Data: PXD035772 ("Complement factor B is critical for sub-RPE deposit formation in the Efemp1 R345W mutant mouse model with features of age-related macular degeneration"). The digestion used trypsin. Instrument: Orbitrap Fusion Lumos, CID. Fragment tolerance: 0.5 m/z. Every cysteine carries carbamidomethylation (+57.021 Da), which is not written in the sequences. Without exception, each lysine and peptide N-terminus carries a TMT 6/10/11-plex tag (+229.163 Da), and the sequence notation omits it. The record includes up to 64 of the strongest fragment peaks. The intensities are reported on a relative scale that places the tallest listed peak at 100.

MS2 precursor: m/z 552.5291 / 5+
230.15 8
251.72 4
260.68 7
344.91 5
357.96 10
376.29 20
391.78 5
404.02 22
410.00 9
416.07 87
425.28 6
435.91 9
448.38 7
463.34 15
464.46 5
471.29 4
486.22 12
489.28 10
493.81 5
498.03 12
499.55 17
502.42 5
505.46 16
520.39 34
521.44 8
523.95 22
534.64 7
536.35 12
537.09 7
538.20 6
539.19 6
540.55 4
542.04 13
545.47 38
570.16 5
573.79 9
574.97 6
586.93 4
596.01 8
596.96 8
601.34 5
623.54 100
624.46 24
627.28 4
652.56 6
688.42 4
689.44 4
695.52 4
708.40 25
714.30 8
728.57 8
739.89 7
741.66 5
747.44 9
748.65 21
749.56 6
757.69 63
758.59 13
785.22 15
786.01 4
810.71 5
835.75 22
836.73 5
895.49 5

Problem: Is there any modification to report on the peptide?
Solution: Nope.

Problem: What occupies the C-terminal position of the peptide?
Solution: K (lysine).

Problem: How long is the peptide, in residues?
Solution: The peptide has 21 residues.

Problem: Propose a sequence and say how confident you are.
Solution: EELSSLKPILTPSTGAGVGSK
ID confidence: firm, 99%

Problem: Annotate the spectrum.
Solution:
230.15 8 ?
251.72 4 ?
260.68 7 ?
344.91 5 ?
357.96 10 ?
376.29 20 y1
391.78 5 ?
404.02 22 ?
410.00 9 ?
416.07 87 ?
425.28 6 ?
435.91 9 ?
448.38 7 ?
463.34 15 y2
464.46 5 y2 isotope
471.29 4 ?
486.22 12 ?
489.28 10 ?
493.81 5 ?
498.03 12 ?
499.55 17 ?
502.42 5 y3-H2O
505.46 16 ?
520.39 34 y3
521.44 8 y3 isotope
523.95 22 ?
534.64 7 ?
536.35 12 y10-H2O 2+
537.09 7 ?
538.20 6 ?
539.19 6 ?
540.55 4 ?
542.04 13 ?
545.47 38 y10 2+
570.16 5 ?
573.79 9 ?
574.97 6 ?
586.93 4 ?
596.01 8 y11 2+
596.96 8 ?
601.34 5 ?
623.54 100 b7 2+
624.46 24 ?
627.28 4 ?
652.56 6 y12 2+
688.42 4 b4
689.44 4 ?
695.52 4 ?
708.40 25 ?
714.30 8 ?
728.57 8 ?
739.89 7 ?
741.66 5 ?
747.44 9 y6
748.65 21 y14-H2O 2+
749.56 6 ?
757.69 63 y14 2+
758.59 13 ?
785.22 15 b10 2+
786.01 4 ?
810.71 5 ?
835.75 22 b11 2+
836.73 5 ?
895.49 5 ?

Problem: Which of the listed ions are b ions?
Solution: b4, b7, b10 and b11.